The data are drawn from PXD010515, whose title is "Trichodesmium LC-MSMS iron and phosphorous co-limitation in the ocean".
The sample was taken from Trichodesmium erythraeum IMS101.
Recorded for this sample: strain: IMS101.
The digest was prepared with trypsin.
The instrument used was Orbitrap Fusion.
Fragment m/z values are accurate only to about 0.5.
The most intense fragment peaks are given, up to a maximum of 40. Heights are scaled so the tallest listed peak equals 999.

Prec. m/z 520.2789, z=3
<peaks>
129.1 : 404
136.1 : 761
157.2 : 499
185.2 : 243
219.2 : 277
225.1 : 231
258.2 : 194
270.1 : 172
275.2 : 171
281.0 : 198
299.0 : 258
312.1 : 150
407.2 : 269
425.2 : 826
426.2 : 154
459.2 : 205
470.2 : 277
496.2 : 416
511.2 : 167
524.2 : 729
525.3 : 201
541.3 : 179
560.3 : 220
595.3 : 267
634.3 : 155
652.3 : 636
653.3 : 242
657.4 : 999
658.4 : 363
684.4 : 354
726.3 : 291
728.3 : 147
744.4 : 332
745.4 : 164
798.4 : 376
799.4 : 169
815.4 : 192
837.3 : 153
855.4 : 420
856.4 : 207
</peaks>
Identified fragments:
m/z 129.1: y1-H2O+
m/z 136.1: Y immonium
m/z 225.1: b2+
m/z 258.2: y2-NH3+
m/z 275.2: y2+
m/z 312.1: b3+
m/z 407.2: b4-H2O+
m/z 425.2: b4+
m/z 426.2: b4+ M+1
m/z 459.2: y4+
m/z 496.2: a5+
m/z 524.2: b5+
m/z 525.3: b5+ M+1
m/z 560.3: y5+
m/z 652.3: b6+
m/z 653.3: b6+ M+1
m/z 657.4: y6+
m/z 658.4: y6+ M+1
m/z 744.4: y7+
m/z 745.4: y7+ M+1
m/z 815.4: b7+
Ranked matches:
- HSSLVQYSPTALQK 99%
PTMs: none | Monoisotopic mass: 1557.8151 Da | Precursor error: -0.2 ppm | Share of listed intensity explained: 62% | Cleavages seen: 10 of 13 | Protein match: Histidinol dehydrogenase (hisD, Q110G8) | Location: 391-404 | Neutral mass: 1557.815 Da | Order taken from the database: H1-S2, A11-L12, Q13-K14